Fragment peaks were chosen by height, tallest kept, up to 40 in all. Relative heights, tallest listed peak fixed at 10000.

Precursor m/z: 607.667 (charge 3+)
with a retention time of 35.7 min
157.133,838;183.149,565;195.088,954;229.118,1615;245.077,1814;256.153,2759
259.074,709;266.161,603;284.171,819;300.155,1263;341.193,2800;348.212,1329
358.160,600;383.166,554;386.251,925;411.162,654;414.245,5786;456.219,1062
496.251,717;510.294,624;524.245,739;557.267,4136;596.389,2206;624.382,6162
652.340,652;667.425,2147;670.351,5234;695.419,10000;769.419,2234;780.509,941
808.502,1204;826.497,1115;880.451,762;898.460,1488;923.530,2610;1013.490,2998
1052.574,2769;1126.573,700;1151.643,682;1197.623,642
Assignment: RGSLPIALDEVITDGHK [99%]
Stretches of unproven order: R1-L4, H16-K17
Peak identities: 195.088: internal-GH, 229.118: internal-LD, 245.077: internal-DE, 256.153: b5 2+, 266.161: y2-H2O, 284.171: y2, 300.155: internal-ALD, 341.193: y3, 348.212: b7 2+, 358.160: internal-LDE, 386.251: a4, 411.162: internal-TDGH, 414.245: b4, 456.219: y4, 510.294: internal-PIALD, 557.267: y5, 596.389: a6, 624.382: b6, 652.340: y6-H2O, 667.425: a7, 670.351: y6, 695.419: b7, 769.419: y7, 780.509: a8, 808.502: b8, 880.451: y8-H2O, 898.460: y8, 923.530: b9, 1013.490: y9, 1052.574: b10, 1126.573: y10, 1151.643: b11

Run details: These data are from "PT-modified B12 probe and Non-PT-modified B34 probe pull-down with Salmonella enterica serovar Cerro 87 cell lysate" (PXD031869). Derived from Salmonella enterica subsp. enterica serovar Cerro. Sample conditions: strain: Cerro 87; material: cell lysate pull-down; medium: LB; treatment: PT-modified DNA probe B12 pull-down. The digest was prepared with trypsin. MS/MS acquired on Q Exactive.